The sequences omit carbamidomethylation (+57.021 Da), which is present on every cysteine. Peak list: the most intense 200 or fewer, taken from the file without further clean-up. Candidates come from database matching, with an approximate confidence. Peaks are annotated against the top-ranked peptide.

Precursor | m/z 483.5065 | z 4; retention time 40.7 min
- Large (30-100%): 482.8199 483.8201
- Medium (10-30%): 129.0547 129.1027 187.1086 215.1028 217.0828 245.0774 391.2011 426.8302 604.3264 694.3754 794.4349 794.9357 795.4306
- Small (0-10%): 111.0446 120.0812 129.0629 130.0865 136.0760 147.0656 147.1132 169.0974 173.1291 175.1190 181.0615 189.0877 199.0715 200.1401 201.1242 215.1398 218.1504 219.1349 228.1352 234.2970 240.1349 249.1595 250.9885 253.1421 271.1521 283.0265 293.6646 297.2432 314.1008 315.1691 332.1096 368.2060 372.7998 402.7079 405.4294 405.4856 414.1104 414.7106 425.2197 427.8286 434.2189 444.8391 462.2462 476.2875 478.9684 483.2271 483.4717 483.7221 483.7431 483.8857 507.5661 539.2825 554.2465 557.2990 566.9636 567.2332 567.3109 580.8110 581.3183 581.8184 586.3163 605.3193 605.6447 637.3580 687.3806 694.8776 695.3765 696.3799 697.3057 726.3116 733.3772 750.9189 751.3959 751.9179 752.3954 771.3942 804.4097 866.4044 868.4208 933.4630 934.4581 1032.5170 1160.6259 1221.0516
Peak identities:
- y1 +K, 147.1132
- y2 +A, 218.1504
- y5 +EEK, 604.3264
- y6 +E, 733.3772
- y7 +A, 804.4097
- y7^2+, 402.7079
- y8 +E, 933.4630
- y9 +V, 1032.5170
- y10 +K, 1160.6259
- y10^2+, 580.8110
- y11^2+ +I, 637.3580
- y12^2+ +N, 694.3754
- y13^2+ +L, 750.9189
- y14^2+ +S, 794.4349
- b2 +VD, 215.1028
- b7, 771.3942
- y1-H2O, 129.1027
- y1-NH3, 130.0865
- y2-H2O, 200.1401
- y2-NH3, 201.1242
- y5-H2O, 586.3163
- y5-H2O^2+, 293.6646
- a2, 187.1086
- internal DES-H2O, 314.1008
- internal SLN, 315.1691
- internal DES, 332.1096
- y10^2+ M+1, 581.3183
- y10^2+ M+2, 581.8184
- y12^2+ M+1, 694.8776
- y12^2+ M+2, 695.3765
- y14^2+ M+1, 794.9357
- y14^2+ M+2, 795.4306
- y8 M+1, 934.4581
Leading candidate: VDESLNIKVEAEEEKAK
Assignment confidence: 0.99
PTMs: none; Calculated monoisotopic mass: 1929.9895 Da; Intensity explained: 35%; Cleavages seen: 13 of 16; From protein: AT-rich interactive domain-containing protein 4B (ARID4B, Q4LE39); Protein positions: 510-526; Species: Homo sapiens; Residues the ladder does not order: V1-D2, E13-K15

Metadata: Origin (species): Homo sapiens. The enzyme used for digestion was trypsin. Fragmentation mode: HCD.